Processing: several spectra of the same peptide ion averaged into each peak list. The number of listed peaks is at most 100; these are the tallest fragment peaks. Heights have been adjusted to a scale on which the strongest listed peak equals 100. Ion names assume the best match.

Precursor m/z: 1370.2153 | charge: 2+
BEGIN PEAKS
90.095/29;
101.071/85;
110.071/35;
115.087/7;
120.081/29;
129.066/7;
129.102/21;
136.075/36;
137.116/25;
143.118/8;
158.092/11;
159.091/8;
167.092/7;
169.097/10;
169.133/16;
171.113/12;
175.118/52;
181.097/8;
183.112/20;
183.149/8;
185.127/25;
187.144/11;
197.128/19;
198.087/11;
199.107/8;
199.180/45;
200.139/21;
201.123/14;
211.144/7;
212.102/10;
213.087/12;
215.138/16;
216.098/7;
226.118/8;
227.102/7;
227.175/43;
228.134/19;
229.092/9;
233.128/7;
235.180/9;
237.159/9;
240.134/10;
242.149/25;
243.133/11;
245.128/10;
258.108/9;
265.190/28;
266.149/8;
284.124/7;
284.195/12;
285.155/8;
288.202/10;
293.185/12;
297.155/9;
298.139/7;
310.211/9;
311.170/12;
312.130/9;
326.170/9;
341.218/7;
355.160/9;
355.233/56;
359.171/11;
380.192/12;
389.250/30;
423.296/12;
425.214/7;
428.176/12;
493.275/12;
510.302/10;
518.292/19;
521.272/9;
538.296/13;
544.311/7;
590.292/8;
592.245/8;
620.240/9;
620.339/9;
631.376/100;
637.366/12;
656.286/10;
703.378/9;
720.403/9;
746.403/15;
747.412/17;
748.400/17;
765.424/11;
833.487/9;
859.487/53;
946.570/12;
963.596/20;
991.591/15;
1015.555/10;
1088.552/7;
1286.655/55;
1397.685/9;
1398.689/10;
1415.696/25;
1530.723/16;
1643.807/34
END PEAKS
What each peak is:
175.12 → y1 +R
288.20 → y2 +L
389.25 → y3 +T
518.29 → y4 +E
631.38 → y5 +I
746.40 → y6 +D
859.49 → y7 +L
1088.55 → y9 +ND
1286.66 → y11 +PT
1415.70 → y12 +E
1530.72 → y13 +D
1643.81 → y14 +L
227.18 → b2 +LL
355.23 → b3 +Q
158.09 → y1-17
1397.69 → y12-18
199.18 → a2
229.09 → int GGN
285.16 → int QVG
341.22 → int LQV
428.18 → int PTND
656.29 → int PTNDLD
101.07 → immonium Q
1398.69 → y12-18 M+1
Proposed peptide: LLQVGGNM[Carbamidomethyl]LLLDEPTNDLDIETLR
Estimated probability: 0.98
Runners-up: none in contention
Chemical formula: C118H199N31O41S; Protein match: Energy-dependent translational throttle protein EttA (ettA, P0A9W3); Position in protein: 458-481; Species: Escherichia coli; Stretches of unproven order: V4-L10, P14-T15, N16-D17

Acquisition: The sample originates from Escherichia coli. Precursor fragmentation: HCD.